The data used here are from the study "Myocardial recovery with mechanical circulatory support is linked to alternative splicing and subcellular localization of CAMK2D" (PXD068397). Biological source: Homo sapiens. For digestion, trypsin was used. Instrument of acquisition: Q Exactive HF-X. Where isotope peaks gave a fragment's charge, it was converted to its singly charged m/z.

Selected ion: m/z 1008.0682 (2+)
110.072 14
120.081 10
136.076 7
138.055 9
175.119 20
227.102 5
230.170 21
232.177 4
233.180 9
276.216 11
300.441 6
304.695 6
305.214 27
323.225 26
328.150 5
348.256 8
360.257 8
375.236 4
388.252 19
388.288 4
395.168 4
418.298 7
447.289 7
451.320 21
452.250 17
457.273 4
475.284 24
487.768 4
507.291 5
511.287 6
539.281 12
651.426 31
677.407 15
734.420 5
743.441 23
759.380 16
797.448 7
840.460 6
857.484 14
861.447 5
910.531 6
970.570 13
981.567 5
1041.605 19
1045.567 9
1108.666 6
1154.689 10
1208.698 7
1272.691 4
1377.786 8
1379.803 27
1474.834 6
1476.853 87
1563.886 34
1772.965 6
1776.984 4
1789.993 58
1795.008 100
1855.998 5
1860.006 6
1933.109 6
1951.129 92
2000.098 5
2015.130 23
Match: (tmtpro)-M(ox)SPPQLALNPSALLSR [near certain, 99%]
Molecular formula: C82[13C]7H152N22[15N]2O26S | Theoretical neutral mass: 2014.1206 Da | Precursor error: +0.6 ppm | Intensity explained: 41% | Cleavages seen: 10 of 15 | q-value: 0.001 | Source protein: Fetuin-B (FETUB, Q9UGM5) | Position in protein: 19-34 | Precursor neutral mass: 2014.122 Da | Specificity: one end was not made by the enzyme
Labelled peaks: 1476.85 y(14), 1563.89 y(15), 1379.80 y(13), 305.21 whole tag, 475.28 b(2)-CH4SO, 2015.13 p, 743.44 y(7), 175.12 y(1), 1041.61 y(10), 452.25 b(1), 857.48 y(8), 970.57 y(9), 539.28 b(2), 1154.69 y(11), 1045.57 b(7), 797.45 b(5)-CH4SO, 1208.70 b(9)-CH4SO, 511.29 a(2), 910.53 b(6)-CH4SO, 840.46 y(8)-NH3, 507.29 int PPQLA, 981.57 b(7)-CH4SO, 861.45 b(5), 375.24 y(3), 1272.69 b(9)